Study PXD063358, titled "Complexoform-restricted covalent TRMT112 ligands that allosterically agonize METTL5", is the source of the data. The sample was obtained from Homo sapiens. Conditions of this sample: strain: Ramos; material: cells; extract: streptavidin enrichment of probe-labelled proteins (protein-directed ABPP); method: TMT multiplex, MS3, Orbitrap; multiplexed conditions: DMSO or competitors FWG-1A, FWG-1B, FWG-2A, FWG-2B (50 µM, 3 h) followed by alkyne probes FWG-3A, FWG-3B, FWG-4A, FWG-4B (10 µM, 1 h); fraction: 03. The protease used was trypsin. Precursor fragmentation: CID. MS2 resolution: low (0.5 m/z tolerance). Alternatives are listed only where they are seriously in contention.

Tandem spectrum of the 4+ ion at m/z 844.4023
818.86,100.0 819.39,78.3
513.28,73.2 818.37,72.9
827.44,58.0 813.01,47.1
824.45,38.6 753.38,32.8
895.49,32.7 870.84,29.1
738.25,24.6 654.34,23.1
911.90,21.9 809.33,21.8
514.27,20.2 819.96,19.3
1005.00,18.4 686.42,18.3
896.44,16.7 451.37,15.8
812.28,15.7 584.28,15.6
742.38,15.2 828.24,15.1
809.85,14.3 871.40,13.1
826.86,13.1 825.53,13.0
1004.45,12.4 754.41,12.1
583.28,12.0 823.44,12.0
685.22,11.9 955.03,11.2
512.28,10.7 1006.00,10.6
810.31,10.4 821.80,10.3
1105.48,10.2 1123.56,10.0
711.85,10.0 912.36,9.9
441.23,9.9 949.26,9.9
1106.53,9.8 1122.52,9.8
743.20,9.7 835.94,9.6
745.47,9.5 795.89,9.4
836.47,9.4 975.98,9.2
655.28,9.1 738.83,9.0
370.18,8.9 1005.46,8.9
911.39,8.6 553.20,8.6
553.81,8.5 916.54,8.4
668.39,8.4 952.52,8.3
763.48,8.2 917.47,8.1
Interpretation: (+42.01)-AAQGAAAAVAAGTSGVAGEGEPGPGENAAAEGTAPSPGR
Probability: 90%
Mods: acetylation on the N-terminus | Formula: C138H220N44O55 | Calculated monoisotopic mass: 3373.5771 Da | Intensity explained: 44% | Cleavages seen: 18 of 38 | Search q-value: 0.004 | Species: Homo sapiens | Measured neutral mass: 3373.580 Da
Interpreted peaks:
- 513.28: y5
- 584.28: y6
- 685.22: y7
- 742.38: y8
- 871.40: y9
- 818.86: y18(2+)
- 911.90: y20(2+)
- 975.98: y21(2+)
- 1004.45: y22(2+)
- 370.18: b4
- 441.23: b5
- 512.28: b6
- 583.28: b7
- 654.34: b8
- 753.38: b9
- 824.45: b10
- 895.49: b11
- 952.52: b12
- 1122.52: b14-H2O
- 1123.56: b14-NH3
- 514.27: y5+i
- 655.28: b8+i
- 754.41: b9+i
- 825.53: b10+i
- 896.44: b11+i